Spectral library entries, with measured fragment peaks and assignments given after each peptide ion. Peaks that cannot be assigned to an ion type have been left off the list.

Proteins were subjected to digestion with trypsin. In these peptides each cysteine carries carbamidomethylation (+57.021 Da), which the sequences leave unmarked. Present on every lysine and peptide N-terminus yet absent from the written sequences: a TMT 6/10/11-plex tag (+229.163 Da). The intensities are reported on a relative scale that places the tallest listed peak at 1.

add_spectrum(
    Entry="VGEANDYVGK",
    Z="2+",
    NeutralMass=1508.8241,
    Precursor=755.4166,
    mzs=[230.1699,301.2407,329.2351,433.2888,515.2986,532.3671,586.3425,695.4368,746.4069,746.9120,815.4059,978.4855,1181.6046],
    intensities=[0.812,0.195,0.698,0.711,0.289,0.195,0.222,0.252,0.537,1.000,0.421,0.189,0.230],
    assignment=["tag ion","a1","b1","y2","b3","y3","b4","y4","parent-H2O++","parent-NH3++","b6","b7","y9"]
)
P(correct): 0.99

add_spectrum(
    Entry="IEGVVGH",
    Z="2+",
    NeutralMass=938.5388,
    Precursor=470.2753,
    mzs=[110.0703,138.0662,156.0753,195.0875,213.0978,230.1697,315.2535,343.2503,472.2935,501.3177,529.3146,600.3883,628.3843,699.4551,727.4503,756.4796,784.4804],
    intensities=[0.675,0.019,1.000,0.081,0.326,0.213,0.047,0.050,0.088,0.030,0.387,0.275,0.422,0.041,0.180,0.021,0.046],
    assignment=["H immonium","y1-H2O","y1","y2-H2O","y2","tag ion","a1","b1","b2","a3","b3","a4","b4","a5","b5","a6","b6"]
)
P(correct): 0.95

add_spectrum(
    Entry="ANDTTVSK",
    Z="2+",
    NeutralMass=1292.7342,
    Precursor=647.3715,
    mzs=[230.1707,376.2755,415.2503,463.3019,530.2771,562.3719,631.3241,638.3664,638.8604,663.4192,732.3702,764.4683,831.4416,879.5027,918.4606,993.5434],
    intensities=[1.000,0.258,0.144,0.143,0.591,0.072,0.182,0.183,0.363,0.232,0.373,0.683,0.561,0.128,0.073,0.106],
    assignment=["tag ion","y1","b2","y2","b3","y3","b4","parent-H2O++","parent-NH3++","y4","b5","y5","b6","y6","b7","y7"]
)
P(correct): 0.99